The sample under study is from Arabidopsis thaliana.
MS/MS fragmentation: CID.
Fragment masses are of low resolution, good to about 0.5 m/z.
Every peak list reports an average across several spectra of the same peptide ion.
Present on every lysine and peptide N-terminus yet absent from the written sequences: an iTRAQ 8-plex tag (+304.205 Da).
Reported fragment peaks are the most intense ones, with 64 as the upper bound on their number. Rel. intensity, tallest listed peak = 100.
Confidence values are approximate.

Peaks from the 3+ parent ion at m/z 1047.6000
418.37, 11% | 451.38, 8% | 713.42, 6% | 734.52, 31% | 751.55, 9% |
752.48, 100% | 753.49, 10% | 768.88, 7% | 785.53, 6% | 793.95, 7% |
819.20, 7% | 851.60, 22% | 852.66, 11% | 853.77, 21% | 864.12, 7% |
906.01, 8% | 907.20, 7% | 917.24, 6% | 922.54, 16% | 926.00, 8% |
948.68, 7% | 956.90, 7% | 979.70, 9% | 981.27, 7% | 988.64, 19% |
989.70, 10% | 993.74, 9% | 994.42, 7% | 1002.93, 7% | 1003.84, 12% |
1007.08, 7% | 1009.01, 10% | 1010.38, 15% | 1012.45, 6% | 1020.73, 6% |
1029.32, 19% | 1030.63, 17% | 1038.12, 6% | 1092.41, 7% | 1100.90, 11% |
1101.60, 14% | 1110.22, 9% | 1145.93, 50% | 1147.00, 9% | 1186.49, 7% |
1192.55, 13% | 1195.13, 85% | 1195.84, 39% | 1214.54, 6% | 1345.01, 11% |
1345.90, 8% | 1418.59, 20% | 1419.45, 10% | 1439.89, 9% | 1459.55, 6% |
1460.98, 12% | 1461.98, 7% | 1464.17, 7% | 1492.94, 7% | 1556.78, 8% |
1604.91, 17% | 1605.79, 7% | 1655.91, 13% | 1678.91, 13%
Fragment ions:
451.38  y_1 +K
752.48  y_4 +PGF
922.54  y_6 +AV
1439.89  y_11
768.88  y_12++ +P
418.37  b_1 +L
1192.55  b_9
1604.91  b_13
1010.38  b_17++
1110.22  b_19++ +SI
1145.93  b_20++ +A
1195.13  b_21++ +V
793.95  b_13-H2O++
734.52  b_5 or y_4-H2O
851.60  y_5 or b_14++
753.49  y_4 13C
1605.79  b_13 13C
Proposed sequence: LSASAPPYTPTTIPIFGSIAVPGFK
Probability correct: 0.90
Competing matches: none found
From protein: Protein REDUCED CHLOROPLAST COVERAGE 2 (REC2, F4JKH6)
Protein positions: 1568-1592
Taxon: Arabidopsis thaliana